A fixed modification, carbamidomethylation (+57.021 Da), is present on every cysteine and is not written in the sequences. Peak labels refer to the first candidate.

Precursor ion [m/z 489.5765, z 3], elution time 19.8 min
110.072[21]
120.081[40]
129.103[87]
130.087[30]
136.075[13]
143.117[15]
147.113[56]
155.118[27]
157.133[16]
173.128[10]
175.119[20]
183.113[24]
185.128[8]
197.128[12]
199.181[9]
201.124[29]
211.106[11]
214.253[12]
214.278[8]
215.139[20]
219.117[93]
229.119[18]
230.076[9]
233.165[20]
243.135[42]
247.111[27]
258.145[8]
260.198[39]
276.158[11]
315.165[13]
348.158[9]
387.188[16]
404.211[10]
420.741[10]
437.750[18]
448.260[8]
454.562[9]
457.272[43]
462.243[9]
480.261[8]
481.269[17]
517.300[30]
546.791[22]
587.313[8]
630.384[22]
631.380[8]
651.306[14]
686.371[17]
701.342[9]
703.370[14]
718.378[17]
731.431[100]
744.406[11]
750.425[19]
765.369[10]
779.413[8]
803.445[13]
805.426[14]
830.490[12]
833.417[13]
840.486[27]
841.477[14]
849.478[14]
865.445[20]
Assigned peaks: 175.12 = y1 +R | 651.31 = y5 | 779.41 = y6 +K | 546.79 = y9++ +AEL | 587.31 = y5-CH4SO | 437.75 = y7-H2O++
Match: SGTEAELKDM(+15.99)ITR (prob. 75%) / other (prob. 25%)
Measured neutral mass: 1465.708 Da

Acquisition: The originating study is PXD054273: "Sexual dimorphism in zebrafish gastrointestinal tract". The origin of the sample is Danio rerio. Sample conditions: material: gastrointestinal tract. Cleavage enzyme: trypsin. Mass spectrometer Q Exactive HF, fragmentation HCD.